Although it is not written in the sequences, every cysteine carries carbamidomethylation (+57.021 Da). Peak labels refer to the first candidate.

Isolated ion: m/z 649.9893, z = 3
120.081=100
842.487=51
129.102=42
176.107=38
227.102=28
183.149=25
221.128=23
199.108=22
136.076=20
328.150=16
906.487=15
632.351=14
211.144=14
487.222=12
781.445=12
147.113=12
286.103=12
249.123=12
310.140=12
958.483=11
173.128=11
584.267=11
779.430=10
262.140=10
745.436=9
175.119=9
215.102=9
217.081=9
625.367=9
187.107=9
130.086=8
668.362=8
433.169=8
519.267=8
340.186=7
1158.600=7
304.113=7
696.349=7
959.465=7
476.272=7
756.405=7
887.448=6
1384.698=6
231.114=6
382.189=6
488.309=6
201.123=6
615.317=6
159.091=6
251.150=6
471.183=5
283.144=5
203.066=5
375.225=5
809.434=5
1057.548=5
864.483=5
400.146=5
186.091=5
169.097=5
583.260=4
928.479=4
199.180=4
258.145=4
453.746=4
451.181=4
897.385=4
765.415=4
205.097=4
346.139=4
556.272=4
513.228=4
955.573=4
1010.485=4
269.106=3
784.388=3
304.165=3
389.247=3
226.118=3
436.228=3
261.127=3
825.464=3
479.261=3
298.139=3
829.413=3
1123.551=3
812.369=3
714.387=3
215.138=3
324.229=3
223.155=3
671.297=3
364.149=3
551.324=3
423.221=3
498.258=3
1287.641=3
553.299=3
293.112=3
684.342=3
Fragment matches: immonium F (120.081) | y1-H2O (129.102) | y1-NH3 (130.086) | y1 (147.113) | a2 (221.128) | b2-H2O (231.114) | b2 (249.123) | y2 (262.140) | int. TDS-H2O (286.103) | int. TDS (304.113) | int. PET-H2O (310.140) | int. PET (328.150) | int. IPE (340.186) | b3-H2O (346.139) | b3 (364.149) | y3 (375.225) | int. MHL (382.189) | int. MMH (400.146) | b4-H2O (433.169) | b4 (451.181) | int. AMMH (471.183) | int. HLID (479.261) | y4 (488.309) | int. PETVA (498.258) | int. MMHL (513.228) | y5 (625.367) | y12-NH3 2+ (684.342) | y6 (756.405) | y14-NH3 2+ (784.388) | y7 (887.448) | y8 (958.483) | y9 (1057.548) | y10 (1158.600) | y11 (1287.641) | y12 (1384.698)
Likeliest peptide: FTDSIPETVAMMHLIDK
Match confidence: almost certain, 99%
Elemental formula: C86H138N20O27S2
Precursor error: -1.1 ppm
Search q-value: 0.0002
Source protein: Zinc carboxypeptidase family protein (TDE_0399, Q73QP4)
Residues the ladder does not order: F1-T2
Apparently also in the isolation window: VDVKPEIM(+15.99)IPLIM(+15.99)NFR (3+), giving y1 (175.119) | b2 (215.102) | y3 (436.228) | b6 (668.362) | y5 (696.349) | b7 (781.445) | y6 (809.434) | y7 (906.487) | b8 (928.479)

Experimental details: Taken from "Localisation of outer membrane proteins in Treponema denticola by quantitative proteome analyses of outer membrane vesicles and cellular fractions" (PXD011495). Taxon: Treponema denticola ATCC 35405. Enzyme used for proteolysis: trypsin. The instrument used was Q Exactive.